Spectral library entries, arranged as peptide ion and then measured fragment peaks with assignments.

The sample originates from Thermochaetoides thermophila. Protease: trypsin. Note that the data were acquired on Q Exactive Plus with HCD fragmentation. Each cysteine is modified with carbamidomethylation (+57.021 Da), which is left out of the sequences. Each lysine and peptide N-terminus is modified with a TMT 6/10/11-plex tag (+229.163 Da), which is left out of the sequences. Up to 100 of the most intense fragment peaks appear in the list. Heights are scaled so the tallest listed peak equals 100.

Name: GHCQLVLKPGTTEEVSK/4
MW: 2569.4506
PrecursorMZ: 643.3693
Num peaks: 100
101.071 3 immonium Q
110.071 3 immonium H
133.043 5 immonium C(cam)
178.064 2
198.631 2
212.629 3 b2++
221.142 2
230.170 32 whole tag
231.097 2 internal TE
232.157 2 y2++
248.180 4
256.129 3 internal PGT
278.646 11
287.191 3 b1
289.096 4 internal CQ
292.644 11 b3++
297.171 2
301.157 24
311.168 19
313.243 2
330.269 3
339.166 2
342.675 26
356.171 4
356.673 100 b4++
376.275 20 y1
386.259 13
390.704 6
396.255 6 a2
399.217 22
402.180 3 internal CQL
404.701 4 b5-NH3++
412.714 3
413.215 59 b5++
424.250 28 b2
440.240 2
448.752 9
454.236 2 b6-NH3++
459.940 4
462.304 3
462.749 15 b6++
463.307 80 y2
465.615 19 b8+++
468.208 3
471.348 19 internal LK
486.219 3 internal PGTTE
493.271 4
499.343 6
519.291 2 b7++
539.339 2
540.764 2
556.285 3 a3
562.375 30 y3
570.417 17 internal VLK
584.281 18 b3
587.267 2
587.965 3
588.818 8 y9++
597.251 2
615.262 7 internal PGTTEE
673.408 3 y4-H2O
683.501 8 internal LVLK
683.923 8
689.407 5 b8-NH3++
691.418 23 y4
697.420 5
697.920 66 b8++
709.374 2
712.339 11 b4
714.333 2
758.442 3 y10-H2O++
766.947 3
767.448 27 y10++
774.960 2 b10++
797.427 2 a5
802.450 2 y5-H2O
814.985 4 y11-H2O++
820.463 8 y5
823.488 4
823.990 45 y11++
825.422 6 b5
864.519 2 y12-H2O++
866.391 3
873.021 2
873.524 29 y12++
876.007 2 b12++
921.505 5 y6
924.492 5 b6
930.067 11 y13++
940.528 5 b13++
956.562 2
972.515 2
991.051 3
1005.048 8 b14++
1037.573 3 b7
1054.602 2
1079.580 3 y8
1085.602 2
1158.618 3 y9-H2O
1176.630 25 y9
Conf.: secure

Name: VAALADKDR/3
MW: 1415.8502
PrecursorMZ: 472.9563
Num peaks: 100
110.071 7
112.087 3 immonium R-NH3
117.066 2
120.080 52
145.060 6
157.096 2
158.092 2 y1-NH3
173.149 2
173.468 7
175.119 31 y1
176.159 4
184.071 2
184.118 2
219.148 4
226.662 4
229.166 2
230.170 50 whole tag
240.660 9
248.180 8
260.087 2
273.119 2 y2-NH3
300.196 33
301.243 5 a1
313.243 4
314.194 14
324.204 23 y3++
328.681 2
329.237 7 b1
330.270 4
337.194 3
339.233 6
343.704 2
349.730 3
363.728 2
365.238 2
367.228 60
373.205 2 y4-NH3++
376.274 31
381.717 2 y4++
392.239 3
400.276 7 b2
426.751 2
444.298 2
452.317 7
466.954 2 prec-H2O+++
467.286 2 prec-NH3+++
471.312 19 b3
477.321 2
479.312 3
480.312 100
490.317 19
509.297 2 y7++
509.798 2 y7++ M+1
515.338 5
516.832 2
530.312 4
544.816 11 y8++
547.339 35
564.362 2 b7++
584.396 11 b4
585.358 2
594.351 7
596.351 2
599.386 9
616.360 2
621.359 4
621.875 28 b8++
622.869 7
623.360 3
627.380 64
629.868 14
630.368 41
631.872 36
634.371 21
645.372 2
646.372 2
655.434 3 b5
662.398 3
673.382 9
674.370 6
691.392 71
698.454 3
726.449 9
745.400 4 y4-NH3
770.460 15 b6
772.447 4
773.440 3
783.470 5
790.460 12
816.443 4 y5-NH3
833.473 2 y5
914.514 2
1017.592 2 y7
1085.617 3
1087.620 2
1088.623 5 y8
1100.606 2
1102.601 5
1106.627 3
1108.622 4
Conf.: secure

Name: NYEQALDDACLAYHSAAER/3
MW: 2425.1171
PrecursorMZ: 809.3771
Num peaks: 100
110.071 16 immonium H
133.043 22 immonium C(cam)
136.075 8 immonium Y
157.133 3 internal AL-CO
173.467 20
175.118 18 y1
185.127 3 internal AL
225.097 4 internal HS
229.117 3 internal LD
230.169 10 whole tag
231.060 5 internal DD
232.074 2 internal AC
246.126 6 internal CL-CO
248.179 5
273.133 3 internal YH-CO
274.121 4 internal CL
287.133 3 y2-NH3
300.154 4 internal ALD
301.129 6 internal YH
302.097 4 internal DDA
310.148 2
318.661 7
326.660 3 y6-H2O++
327.176 2
335.665 17 y6++
344.143 11 internal LDD
344.212 8 b1
345.159 7 internal ACL
347.100 2 internal DAC
369.175 3
371.118 4
372.163 3 internal AYH
375.197 6 y3
376.274 4
382.691 20
408.192 3 y7-H2O++
415.182 10 internal ALDD
417.197 8 y7++
418.210 31
446.235 11 y4
452.716 9 y8++
474.751 12
479.280 4 a2
496.214 3
507.275 16 b2
509.258 8 y9++
516.238 2 y5-NH3
530.235 3
533.266 53 y5
543.242 2
580.763 4 y10-NH3++
589.272 7 y10++
589.777 10 y10++ M+1
608.321 3 a3
624.791 6 y11++
625.295 8 y11++ M+1
636.317 39 b3
652.313 3 y6-H2O
653.299 5 y6-NH3
659.806 2
670.324 62 y6
711.922 3
733.393 2
736.381 6 a4
746.363 3 b4-H2O
763.375 3
764.376 66 b4
807.419 5 a5
816.366 3 y7-NH3
817.396 3 b5-H2O
818.387 7 b5-NH3
833.388 70 y7
835.412 100 b5
887.400 5 y8-NH3
904.425 83 y8
920.502 2 a6
931.470 3 b6-NH3
948.497 27 b6
990.953 3 b15++
1017.509 36 y9
1027.222 2
1046.503 3 b7-NH3
1062.493 2
1063.521 22 b7
1160.522 4
1177.538 32 y10
1178.546 52 b8
1232.560 2 b9-NH3
1248.577 11 y11
1249.584 39 b9
1318.608 12
1363.600 9 y12
1381.618 4 a10
1409.611 16 b10
1478.630 13 y13
1522.700 2 b11
1592.723 2
1593.736 7 b12
1757.808 3
1931.397 3
Conf.: secure